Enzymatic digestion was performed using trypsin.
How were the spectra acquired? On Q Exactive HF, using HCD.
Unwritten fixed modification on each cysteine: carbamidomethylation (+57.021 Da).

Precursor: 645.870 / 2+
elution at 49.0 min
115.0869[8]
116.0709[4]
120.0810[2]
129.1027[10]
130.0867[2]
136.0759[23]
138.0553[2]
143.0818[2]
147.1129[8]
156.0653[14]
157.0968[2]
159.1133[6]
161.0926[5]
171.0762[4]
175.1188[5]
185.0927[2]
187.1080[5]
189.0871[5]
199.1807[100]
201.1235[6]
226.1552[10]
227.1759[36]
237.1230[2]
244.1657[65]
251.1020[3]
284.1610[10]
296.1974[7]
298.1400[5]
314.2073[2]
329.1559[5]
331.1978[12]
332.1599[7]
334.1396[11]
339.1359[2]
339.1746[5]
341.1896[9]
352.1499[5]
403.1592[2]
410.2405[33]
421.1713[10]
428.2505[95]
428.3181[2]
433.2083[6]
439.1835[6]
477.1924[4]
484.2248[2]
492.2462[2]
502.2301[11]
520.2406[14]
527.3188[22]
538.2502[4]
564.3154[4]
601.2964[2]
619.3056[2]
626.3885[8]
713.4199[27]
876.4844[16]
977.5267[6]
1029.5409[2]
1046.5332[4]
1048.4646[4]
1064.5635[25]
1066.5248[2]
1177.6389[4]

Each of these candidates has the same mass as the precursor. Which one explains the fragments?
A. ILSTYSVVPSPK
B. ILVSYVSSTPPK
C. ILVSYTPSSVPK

A = ILSTYSVVPSPK.

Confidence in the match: 0.99
What each peak is: 129.1027: y1-H2O; 130.0867: y1-NH3; 136.0759: immonium Y; 147.1129: y1; 157.0968: int(PS-CO); 159.1133: int(SV-CO); 161.0926: int(ST-CO); 171.0762: int(ST-H2O); 185.0927: int(PS); 187.1080: int(SV); 189.0871: int(ST); 199.1807: a2; 201.1235: int(LS); 226.1552: y2-H2O; 227.1759: b2; 244.1657: y2; 251.1020: int(YS); 284.1610: int(VPS); 296.1974: b3-H2O; 314.2073: b3; 331.1978: y3; 334.1396: int(STY-H2O); 352.1499: int(STY); 410.2405: y4-H2O; 428.2505: y4; 439.1835: int(STYS); 527.3188: y5; 626.3885: y6; 713.4199: y7; 876.4844: y8; 977.5267: y9; 1064.5635: y10; 1177.6389: y11